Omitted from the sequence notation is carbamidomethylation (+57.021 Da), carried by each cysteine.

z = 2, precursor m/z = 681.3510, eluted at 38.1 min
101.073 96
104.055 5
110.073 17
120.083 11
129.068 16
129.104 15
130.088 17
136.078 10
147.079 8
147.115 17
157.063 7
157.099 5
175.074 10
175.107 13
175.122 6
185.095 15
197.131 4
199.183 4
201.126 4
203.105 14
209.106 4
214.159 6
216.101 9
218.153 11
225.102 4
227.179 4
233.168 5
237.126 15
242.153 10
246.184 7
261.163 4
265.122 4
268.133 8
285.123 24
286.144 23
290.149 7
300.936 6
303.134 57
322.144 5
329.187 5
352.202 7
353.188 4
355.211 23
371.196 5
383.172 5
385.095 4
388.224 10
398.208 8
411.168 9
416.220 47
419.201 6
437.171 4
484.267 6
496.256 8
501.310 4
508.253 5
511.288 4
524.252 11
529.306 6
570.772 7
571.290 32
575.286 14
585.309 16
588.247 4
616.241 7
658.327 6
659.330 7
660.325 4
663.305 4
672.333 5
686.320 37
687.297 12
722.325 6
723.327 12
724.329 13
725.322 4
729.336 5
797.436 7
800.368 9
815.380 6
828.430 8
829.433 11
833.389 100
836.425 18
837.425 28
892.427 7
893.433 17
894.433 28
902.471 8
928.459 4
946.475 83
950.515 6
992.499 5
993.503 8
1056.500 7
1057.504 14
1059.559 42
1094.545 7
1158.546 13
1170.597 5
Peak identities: 833.39 = y7 | 101.07 = immonium Q | 946.48 = y8 | 303.13 = b3 | 416.22 = b4 | 1059.56 = y9 | 686.32 = y6 | 571.29 = y5 | 285.12 = b3-H2O | 355.21 = y3 | 130.09 = y1-NH3 | 147.12 = y1 | 110.07 = immonium H | 585.31 = y10-H2O(2+) | 129.10 = y1-H2O | 218.15 = y2 | 120.08 = immonium F | 175.07 = b2 | 388.22 = a4 | 242.15 = internal QL | 216.10 = internal SQ | 398.21 = b4-H2O | 147.08 = a2 | 157.06 = b2-H2O | 214.16 = internal QL-CO | 529.31 = b5 | 815.38 = y7-H2O | 329.19 = internal SQL | 1170.60 = y10-NH3 | 233.17 = internal LF-CO | 261.16 = internal LF | 501.31 = a5 | 227.18 = internal LL | 209.11 = internal HA | 201.13 = y2-NH3 | 199.18 = internal LL-CO | 928.46 = y8-H2O
Plausible peptides:
#1 SSQLLFDSEHAK (99%)
PTMs: none
Theoretical neutral mass: 1360.6623 Da
Precursor mass error: +18.5 ppm
Matched intensity: 58%
Cleavages seen: 9 of 11
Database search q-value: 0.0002
Observed mass: 1360.687 Da

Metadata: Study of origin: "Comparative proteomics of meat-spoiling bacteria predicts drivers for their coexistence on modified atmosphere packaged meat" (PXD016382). Sample conditions: material: bacterial cells; medium: meat simulation medium; time: exponential growth phase. Proteins were digested with trypsin. Acquired on Q Exactive HF-X with HCD.